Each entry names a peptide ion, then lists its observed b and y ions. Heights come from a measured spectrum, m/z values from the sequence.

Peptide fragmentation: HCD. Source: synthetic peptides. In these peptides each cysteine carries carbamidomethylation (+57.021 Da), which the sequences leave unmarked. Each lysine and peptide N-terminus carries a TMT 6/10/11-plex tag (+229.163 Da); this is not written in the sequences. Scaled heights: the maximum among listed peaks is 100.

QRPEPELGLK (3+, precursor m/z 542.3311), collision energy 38
245.184 1 y_2²⁺
257.669 17 b_2²⁺
306.195 5 b_3²⁺
330.236 3 y_4²⁺
358.229 7 b_1
370.716 100 b_4²⁺
376.276 41 y_1
419.243 5 b_5²⁺
443.284 9 y_6²⁺
483.764 48 b_6²⁺
489.360 16 y_2
514.330 6 b_2
540.306 13 b_7²⁺
546.381 65 y_3
568.817 17 b_8²⁺
625.359 6 b_9²⁺
634.382 10 y_9²⁺
659.465 25 y_4
740.425 5 b_4
788.508 5 y_5
885.561 22 y_6
966.521 4 b_6
1079.605 2 b_7
1111.656 3 y_8
1136.626 3 b_8
1249.710 1 b_9

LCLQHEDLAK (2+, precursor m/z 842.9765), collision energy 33
343.254 44 b_1
376.276 57 y_1
447.313 43 y_2
503.285 59 b_2
560.397 100 y_3
563.282 17 b_7²⁺
616.369 48 b_3
671.853 20 y_9²⁺
675.424 48 y_4
744.428 79 b_4
804.466 53 y_5
881.486 18 b_5
941.525 67 y_6
1010.529 34 b_6
1069.584 23 y_7
1125.556 76 b_7
1182.668 19 y_8
1309.677 30 b_9
1342.699 25 y_9

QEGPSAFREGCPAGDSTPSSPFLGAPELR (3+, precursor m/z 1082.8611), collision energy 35
120.081 3 immonium F
175.119 20 y_1
288.203 31 y_2
358.229 22 b_1
487.271 26 b_2
500.285 2 y_9²⁺
514.298 15 y_4
544.293 10 b_3
551.796 6 b_8²⁺
585.336 5 y_5
616.317 6 b_9²⁺
635.843 4 y_12²⁺
642.357 17 y_6
644.828 3 b_10²⁺
686.367 1 y_13²⁺
724.843 12 b_11²⁺
728.378 5 b_5
755.441 9 y_7
773.370 2 b_12²⁺
799.415 10 b_6
808.888 9 b_13²⁺
837.399 6 b_14²⁺
894.912 100 b_15²⁺
899.952 2 y_18²⁺
902.509 4 y_8
938.428 12 b_16²⁺
946.483 7 b_7
988.952 24 b_17²⁺
999.562 30 y_9
1080.995 8 b_19²⁺
1086.594 10 y_10
1124.510 14 b_20²⁺
1151.050 3 y_22²⁺
1173.037 1 b_21²⁺
1173.626 7 y_11
1224.584 3 y_23²⁺
1246.571 10 b_22²⁺
1260.103 2 y_24²⁺
1270.679 48 y_12
1288.648 2 b_10
1303.113 6 b_23²⁺
1303.619 8 y_25²⁺
1331.624 10 b_24²⁺
1352.145 9 y_26²⁺
1367.142 9 b_25²⁺
1371.727 8 y_13
1380.656 24 y_27²⁺
1445.177 13 y_28²⁺
1448.679 2 b_11
1458.759 44 y_14
1480.190 6 b_27²⁺
1536.732 7 b_28²⁺
1545.732 33 b_12
1573.786 2 y_15
1630.807 5 y_16
1701.844 1 y_17
1788.817 1 b_15
1798.897 4 y_18
1976.897 1 b_17

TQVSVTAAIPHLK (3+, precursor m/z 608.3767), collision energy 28
313.713 12 y_3²⁺
362.239 100 y_4²⁺
376.276 13 y_1
418.781 4 y_5²⁺
454.300 1 y_6²⁺
459.276 6 b_2
489.360 21 y_2
489.819 1 y_7²⁺
558.345 3 b_3
626.419 10 y_3
645.377 3 b_4
667.885 4 b_11²⁺
723.471 86 y_4
744.445 6 b_5
836.556 2 y_5
845.493 3 b_6
907.593 1 y_6
916.530 5 b_7
987.567 34 b_8
1100.651 26 b_9

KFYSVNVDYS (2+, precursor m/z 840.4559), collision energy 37
269.113 8 y_2
542.334 38 b_5²⁺
587.428 16 b_1
599.355 100 b_6²⁺
648.889 12 b_7²⁺
706.403 60 b_8²⁺
734.497 7 b_2
787.935 1 b_9²⁺
897.560 7 b_3
984.592 10 b_4
1083.660 4 b_5
1197.703 8 b_6
1411.799 2 b_8

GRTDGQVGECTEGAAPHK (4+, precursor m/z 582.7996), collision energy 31
257.171 27 y_2²⁺
305.697 100 y_3²⁺
330.187 14 b_4²⁺
341.216 8 y_4²⁺
376.276 26 y_1
376.734 2 y_5²⁺
405.245 13 y_6²⁺
422.727 3 b_6²⁺
472.262 4 b_7²⁺
500.772 2 b_8²⁺
513.335 21 y_2
565.294 17 b_9²⁺
600.306 3 y_9²⁺
610.387 56 y_3
645.309 15 b_10²⁺
659.367 3 b_4
681.424 8 y_4
693.338 6 y_11²⁺
695.833 14 b_11²⁺
760.354 21 b_12²⁺
788.865 45 b_13²⁺
809.483 4 y_6
824.383 60 b_14²⁺
835.412 4 y_14²⁺
859.902 54 b_15²⁺

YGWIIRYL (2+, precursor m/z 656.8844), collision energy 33
132.102 4 y_1
295.165 25 y_2
393.234 30 b_1
450.255 15 b_2
451.266 13 y_3
509.805 100 b_6²⁺
564.350 9 y_4
591.337 20 b_7²⁺
636.334 32 b_3
677.434 8 y_5
749.418 62 b_4
862.502 23 b_5
863.514 18 y_6
920.535 39 y_7